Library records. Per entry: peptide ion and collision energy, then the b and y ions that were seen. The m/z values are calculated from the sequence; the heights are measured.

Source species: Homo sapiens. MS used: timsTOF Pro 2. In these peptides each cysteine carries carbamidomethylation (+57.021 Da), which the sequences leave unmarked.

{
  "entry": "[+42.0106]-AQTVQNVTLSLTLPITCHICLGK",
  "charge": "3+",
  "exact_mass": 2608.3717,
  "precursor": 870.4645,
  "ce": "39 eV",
  "mz_values": [343.161, 442.230, 477.249, 570.288, 599.807, 656.349, 684.331, 763.415, 783.400, 806.931, 863.473, 887.423, 913.997, 963.531, 997.531, 1020.553, 1084.563, 1084.582, 1134.116, 1184.640, 1198.607, 1311.691, 1412.739],
  "intensity_values": [77, 100, 38, 75, 39, 84, 23, 81, 22, 40, 53, 24, 55, 39, 45, 14, 59, 70, 59, 45, 53, 45, 36],
  "assignment": ["b(3)+", "b(4)+", "y(4)+", "b(5)+", "y(10)++", "y(11)++", "b(6)+", "y(13)++", "b(7)+", "y(14)++", "y(15)++", "y(7)+", "y(16)++", "y(17)++", "b(9)+", "y(18)++", "b(10)+", "y(19)++", "y(20)++", "y(21)++", "y(10)+", "y(11)+", "y(12)+"]
}

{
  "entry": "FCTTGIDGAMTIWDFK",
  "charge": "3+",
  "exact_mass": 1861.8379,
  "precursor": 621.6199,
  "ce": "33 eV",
  "mz_values": [409.208, 510.202, 567.223, 595.287, 680.307, 708.372, 809.419, 940.460, 1011.497, 1068.518],
  "intensity_values": [100, 99, 63, 93, 92, 48, 59, 58, 59, 56],
  "assignment": ["y(3)+", "b(4)+", "b(5)+", "y(4)+", "b(6)+", "y(5)+", "y(6)+", "y(7)+", "y(8)+", "y(9)+"]
}

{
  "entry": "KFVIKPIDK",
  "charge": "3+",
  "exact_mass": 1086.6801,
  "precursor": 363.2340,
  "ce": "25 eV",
  "mz_values": [262.140, 357.231, 357.239, 375.224, 375.239, 471.295, 472.277, 480.300, 488.323, 600.372, 616.418, 713.456, 713.471, 812.524],
  "intensity_values": [29, 22, 15, 23, 20, 5, 100, 23, 13, 33, 10, 20, 7, 8],
  "assignment": ["y(2)+", "y(6)++", "b(6)++", "y(3)+", "b(3)+", "b(8)++", "y(4)+", "y(8)++", "b(4)+", "y(5)+", "b(5)+", "y(6)+", "b(6)+", "y(7)+"]
}